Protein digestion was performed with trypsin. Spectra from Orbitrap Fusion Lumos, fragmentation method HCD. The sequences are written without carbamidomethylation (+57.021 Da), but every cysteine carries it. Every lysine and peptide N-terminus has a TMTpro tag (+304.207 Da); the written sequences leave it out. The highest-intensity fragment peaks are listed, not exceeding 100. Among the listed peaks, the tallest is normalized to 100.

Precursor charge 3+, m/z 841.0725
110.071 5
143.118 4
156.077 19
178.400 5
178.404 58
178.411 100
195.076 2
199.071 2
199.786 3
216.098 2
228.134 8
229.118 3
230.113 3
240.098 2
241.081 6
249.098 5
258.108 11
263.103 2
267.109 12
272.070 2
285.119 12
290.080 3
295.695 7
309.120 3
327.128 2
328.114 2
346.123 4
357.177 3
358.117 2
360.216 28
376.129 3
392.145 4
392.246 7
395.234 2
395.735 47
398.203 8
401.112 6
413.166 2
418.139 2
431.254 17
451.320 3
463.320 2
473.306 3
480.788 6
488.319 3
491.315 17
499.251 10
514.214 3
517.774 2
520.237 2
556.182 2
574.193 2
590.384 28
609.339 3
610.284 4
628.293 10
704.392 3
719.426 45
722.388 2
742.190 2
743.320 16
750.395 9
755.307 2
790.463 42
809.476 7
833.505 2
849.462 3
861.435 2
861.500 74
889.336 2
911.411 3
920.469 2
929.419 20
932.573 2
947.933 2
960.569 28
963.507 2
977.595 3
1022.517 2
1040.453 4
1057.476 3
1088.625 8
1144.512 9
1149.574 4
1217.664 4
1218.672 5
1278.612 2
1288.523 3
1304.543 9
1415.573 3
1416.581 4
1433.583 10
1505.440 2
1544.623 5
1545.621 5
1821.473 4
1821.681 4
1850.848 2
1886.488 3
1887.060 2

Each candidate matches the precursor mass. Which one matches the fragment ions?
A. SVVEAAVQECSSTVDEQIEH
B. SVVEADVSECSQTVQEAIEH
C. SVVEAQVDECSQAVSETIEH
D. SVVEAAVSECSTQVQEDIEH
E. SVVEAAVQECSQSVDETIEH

The peptide is SVVEAAVQECSQSVDETIEH (E).

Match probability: 0.99
Assigned peaks: 110.071 (H immonium), 156.077 (y(1)), 216.098 (internal SQ), 228.134 (internal VQ), 229.118 (internal VE), 230.113 (internal QE-CO), 240.098 (internal QE-H2O), 258.108 (internal QE), 267.109 (y(2)-H2O), 272.070 (internal EC-H2O), 285.119 (y(2)), 290.080 (internal EC), 328.114 (internal DET-H2O), 346.123 (internal DET), 357.177 (internal VQE), 358.117 (internal CSQ-H2O), 376.129 (internal CSQ), 392.246 (b(1)), 398.203 (y(3)), 418.139 (internal QEC), 463.320 (a(2)), 473.306 (b(2)-H2O), 491.315 (b(2)), 499.251 (y(4)), 520.237 (y(9)-H2O++), 590.384 (b(3)), 610.284 (y(5)-H2O), 628.293 (y(5)), 719.426 (b(4)), 743.320 (y(6)), 790.463 (b(5)), 833.505 (a(6)), 861.500 (b(6)), 911.411 (y(8)-H2O), 929.419 (y(8)), 932.573 (a(7)), 960.569 (b(7)), 1040.453 (y(9)-NH3), 1057.476 (y(9)), 1088.625 (b(8)), 1144.512 (y(10)), 1217.664 (b(9)), 1218.672 (b(9) M+1), 1304.543 (y(11)), 1415.573 (y(12)-H2O), 1416.581 (y(12)-H2O M+1), 1433.583 (y(12)), 1544.623 (y(13)-NH3), 1545.621 (y(13)-NH3 M+1)